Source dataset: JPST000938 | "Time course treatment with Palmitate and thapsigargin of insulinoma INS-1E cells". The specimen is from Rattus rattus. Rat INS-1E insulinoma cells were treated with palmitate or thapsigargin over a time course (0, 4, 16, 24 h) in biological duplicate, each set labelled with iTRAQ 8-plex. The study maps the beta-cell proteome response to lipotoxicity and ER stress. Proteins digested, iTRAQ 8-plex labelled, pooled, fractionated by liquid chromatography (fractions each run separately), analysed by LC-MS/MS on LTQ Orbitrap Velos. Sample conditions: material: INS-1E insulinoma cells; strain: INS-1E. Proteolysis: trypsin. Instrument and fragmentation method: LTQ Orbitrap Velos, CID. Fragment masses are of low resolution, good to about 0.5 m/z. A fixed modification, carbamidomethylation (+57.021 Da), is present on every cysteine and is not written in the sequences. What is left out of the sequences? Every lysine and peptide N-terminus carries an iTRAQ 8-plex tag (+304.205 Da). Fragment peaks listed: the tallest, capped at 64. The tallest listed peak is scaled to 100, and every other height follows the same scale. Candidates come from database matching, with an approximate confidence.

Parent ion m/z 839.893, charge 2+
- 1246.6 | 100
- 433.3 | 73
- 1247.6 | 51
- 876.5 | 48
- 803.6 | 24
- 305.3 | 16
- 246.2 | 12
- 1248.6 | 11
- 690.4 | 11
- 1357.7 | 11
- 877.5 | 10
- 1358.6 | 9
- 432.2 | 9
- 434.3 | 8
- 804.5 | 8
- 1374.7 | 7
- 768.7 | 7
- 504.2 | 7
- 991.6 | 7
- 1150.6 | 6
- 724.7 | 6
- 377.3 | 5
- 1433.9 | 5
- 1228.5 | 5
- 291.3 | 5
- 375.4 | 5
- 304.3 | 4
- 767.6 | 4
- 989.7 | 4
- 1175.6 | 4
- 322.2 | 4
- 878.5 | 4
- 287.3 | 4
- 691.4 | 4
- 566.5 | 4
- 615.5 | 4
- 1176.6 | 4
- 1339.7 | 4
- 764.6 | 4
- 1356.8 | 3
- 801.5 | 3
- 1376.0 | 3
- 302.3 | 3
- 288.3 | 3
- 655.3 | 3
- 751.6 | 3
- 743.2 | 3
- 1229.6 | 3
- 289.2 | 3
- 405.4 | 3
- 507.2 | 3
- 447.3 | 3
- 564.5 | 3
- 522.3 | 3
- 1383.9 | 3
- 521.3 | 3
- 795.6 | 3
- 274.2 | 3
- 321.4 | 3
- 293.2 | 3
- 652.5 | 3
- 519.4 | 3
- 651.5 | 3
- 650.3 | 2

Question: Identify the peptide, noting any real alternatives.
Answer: QPGTDGEGEEEAR (firm, 99%)

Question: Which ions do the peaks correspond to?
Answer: 246.2 [y2]; 375.4 [y3]; 405.4 [a1]; 433.3 [b1]; 434.3 [b1 isotope]; 504.2 [y4]; 690.4 [y6]; 691.4 [y6 isotope]; 801.5 [y7-H2O]; 803.6 [b5]; 804.5 [b5 isotope]; 876.5 [y8]; 877.5 [y8 isotope]; 989.7 [b7]; 991.6 [y9]; 1175.6 [b9]; 1176.6 [b9 isotope]; 1228.5 [y12-H2O]; 1246.6 [y12]; 1247.6 [y12 isotope]; 1433.9 [b11]

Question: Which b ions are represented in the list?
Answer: b1, b5, b7, b9 and b11.